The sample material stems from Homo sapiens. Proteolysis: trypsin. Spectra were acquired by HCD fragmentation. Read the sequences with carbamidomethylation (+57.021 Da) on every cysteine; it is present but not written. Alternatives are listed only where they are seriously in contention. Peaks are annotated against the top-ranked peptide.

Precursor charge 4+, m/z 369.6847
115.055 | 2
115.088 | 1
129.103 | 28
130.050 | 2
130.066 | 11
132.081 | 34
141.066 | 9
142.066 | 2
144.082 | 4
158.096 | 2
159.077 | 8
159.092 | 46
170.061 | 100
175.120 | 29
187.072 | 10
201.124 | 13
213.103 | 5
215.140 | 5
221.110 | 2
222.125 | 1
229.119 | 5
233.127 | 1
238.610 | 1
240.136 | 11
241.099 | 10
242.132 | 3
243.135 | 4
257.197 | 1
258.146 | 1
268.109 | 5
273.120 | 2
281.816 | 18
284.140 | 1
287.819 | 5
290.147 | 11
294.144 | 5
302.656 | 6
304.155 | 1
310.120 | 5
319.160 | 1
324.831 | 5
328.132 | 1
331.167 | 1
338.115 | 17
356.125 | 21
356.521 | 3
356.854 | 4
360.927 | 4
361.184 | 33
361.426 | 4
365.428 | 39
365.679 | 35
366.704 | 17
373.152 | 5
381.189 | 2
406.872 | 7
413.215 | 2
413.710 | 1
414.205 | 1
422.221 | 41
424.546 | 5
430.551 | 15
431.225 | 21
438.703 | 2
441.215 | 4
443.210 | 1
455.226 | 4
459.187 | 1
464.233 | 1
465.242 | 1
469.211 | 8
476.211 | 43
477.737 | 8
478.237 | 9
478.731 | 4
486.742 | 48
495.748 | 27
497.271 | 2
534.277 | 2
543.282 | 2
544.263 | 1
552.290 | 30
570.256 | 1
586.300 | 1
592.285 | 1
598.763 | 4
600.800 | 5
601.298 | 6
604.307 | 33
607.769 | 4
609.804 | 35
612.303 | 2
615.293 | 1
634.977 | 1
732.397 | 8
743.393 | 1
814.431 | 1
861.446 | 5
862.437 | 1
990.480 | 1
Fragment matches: y1 +R = 175.120, y2 +D = 290.147, y3 +A = 361.184, y4 +D = 476.211, y4++ = 238.610, y5 +K = 604.307, y5++ = 302.656, y6 +K = 732.397, y6++ = 366.704, y7 +E = 861.446, y7++ = 431.225, y7+++ = 287.819, y8 +E = 990.480, y8++ = 495.748, y9++ +L = 552.290, y10++ +D = 609.804, y10+++ = 406.872, y11+++ +A = 430.551, b3 +WAD = 373.152, y2-NH3 = 273.120, y4-NH3 = 459.187, y5-H2O = 586.300, y5-NH3++ = 294.144, y7-H2O++ = 422.221, y8-H2O++ = 486.742, y9-H2O++ = 543.282, y10-H2O++ = 600.800, p-NH3++++ = 365.428, internal AD-CO = 159.077, internal AD = 187.072, internal DL-CO = 201.124, internal LE-CO = 215.140, internal DL = 229.119, internal EK-H2O = 240.136, internal LE = 243.135, internal KK = 257.197, internal EK = 258.146, W immonium = 159.092, p-NH3++++ iso1 = 365.679, y10-H2O++ iso1 = 601.298
Peptide call: WADLEEKKDADR, confident, 99%
PTMs: none; Precursor error: +3.0 ppm; Bond coverage: 11 of 11; Order not fixed by the main ion series: none